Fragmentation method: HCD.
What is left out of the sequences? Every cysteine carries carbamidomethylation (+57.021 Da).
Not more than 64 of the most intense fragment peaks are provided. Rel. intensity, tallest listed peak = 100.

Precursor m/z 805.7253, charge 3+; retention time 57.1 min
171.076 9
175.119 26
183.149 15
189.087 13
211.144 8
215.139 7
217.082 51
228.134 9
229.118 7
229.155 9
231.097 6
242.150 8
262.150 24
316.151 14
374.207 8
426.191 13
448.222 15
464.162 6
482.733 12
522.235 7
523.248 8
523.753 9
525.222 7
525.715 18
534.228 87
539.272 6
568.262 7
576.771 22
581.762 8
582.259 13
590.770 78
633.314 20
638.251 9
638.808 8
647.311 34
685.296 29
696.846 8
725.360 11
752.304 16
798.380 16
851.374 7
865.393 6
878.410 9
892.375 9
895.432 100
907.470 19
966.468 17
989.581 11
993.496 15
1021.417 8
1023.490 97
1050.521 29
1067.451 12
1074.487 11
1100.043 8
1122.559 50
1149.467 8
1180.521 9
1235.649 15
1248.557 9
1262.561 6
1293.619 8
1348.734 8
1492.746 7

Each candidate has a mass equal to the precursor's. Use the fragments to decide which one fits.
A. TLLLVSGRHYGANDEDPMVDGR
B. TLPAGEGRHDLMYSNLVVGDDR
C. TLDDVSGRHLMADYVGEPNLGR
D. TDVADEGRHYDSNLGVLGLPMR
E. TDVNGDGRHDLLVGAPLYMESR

Answer: E

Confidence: 0.99
Peak identities:
175.119: y1
183.149: int(PL-28)
189.087: a2
211.144: int(PL)
217.082: b2
228.134: int(VGA)
229.118: int(DL)
262.150: y2
316.151: b3
374.207: int(PLY)
448.222: y7(2+)
522.235: y4
525.222: b10-18(2+)
525.715: b10-17(2+)
534.228: b10(2+)
581.762: b11-18(2+)
582.259: b11-17(2+)
590.770: b11(2+)
647.311: b12(2+)
685.296: y5
696.846: b13(2+)
725.360: b14(2+)
798.380: y6
878.410: y7-17
895.432: y7
907.470: y16(2+)
966.468: y8
993.496: y18(2+)
1023.490: y9
1050.521: y19(2+)
1067.451: b10
1100.043: y20(2+)
1122.559: y10
1235.649: y11
1293.619: b12
1348.734: y12